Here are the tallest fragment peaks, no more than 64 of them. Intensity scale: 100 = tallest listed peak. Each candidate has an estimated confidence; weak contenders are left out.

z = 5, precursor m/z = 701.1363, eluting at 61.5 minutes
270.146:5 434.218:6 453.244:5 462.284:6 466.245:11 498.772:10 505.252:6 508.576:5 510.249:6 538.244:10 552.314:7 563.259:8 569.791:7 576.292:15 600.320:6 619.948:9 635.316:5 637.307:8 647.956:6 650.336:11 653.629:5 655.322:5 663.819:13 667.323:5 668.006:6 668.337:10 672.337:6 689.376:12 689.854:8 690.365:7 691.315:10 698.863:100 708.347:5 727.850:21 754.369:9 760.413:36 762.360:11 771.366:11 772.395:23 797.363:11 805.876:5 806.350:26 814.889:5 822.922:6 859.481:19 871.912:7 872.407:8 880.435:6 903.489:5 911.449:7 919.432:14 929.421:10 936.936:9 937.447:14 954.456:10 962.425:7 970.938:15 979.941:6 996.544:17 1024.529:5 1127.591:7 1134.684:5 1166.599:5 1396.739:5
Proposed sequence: KPVHPNDHVNMGQSSNDTFPTAMHVAIAMQAR
Estimated confidence: 99%
Modifications: none; Calculated mass: 3500.6500 Da; Error: -1.4 ppm; Source protein: Fumarate hydratase class II (fumC, A1B3A9); Protein positions: 127-158; Neutral mass: 3500.645 Da; Residues whose order the peaks leave open: K1-H4, P5-V9, T21-A22, M29-R32
Fragment assignments: 270.15 [int PTA], 462.28 [b4], 466.25 [y13³⁺], 498.77 [y9²⁺], 505.25 [y4], 538.24 [int PTAMH], 563.26 [int PNDHV], 569.79 [b10²⁺], 576.29 [y5], 619.95 [b17³⁺], 635.32 [b11²⁺], 650.34 [y12²⁺], 653.63 [b18³⁺], 663.82 [b12²⁺], 689.38 [y6], 689.85 [y13-H2O²⁺], 698.86 [y13²⁺], 727.85 [b13²⁺], 760.41 [y7], 762.36 [b14-H2O²⁺], 771.37 [b14²⁺], 772.40 [y14²⁺], 805.88 [b15-H2O²⁺], 814.89 [b15²⁺], 822.92 [y15²⁺], 859.48 [y8], 871.91 [b16²⁺], 872.41 [b16²⁺ M+1], 880.44 [y16²⁺], 929.42 [b17²⁺], 937.45 [y17²⁺], 970.94 [b18-H2O²⁺], 979.94 [b18²⁺], 996.54 [y9], 1024.53 [b9], 1127.59 [y10], 1396.74 [y13]

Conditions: The material is from Paracoccus denitrificans SD1. Sample details: material: cells. Enzyme used for proteolysis: trypsin. Instrument = Orbitrap Exploris 480; fragmentation = HCD.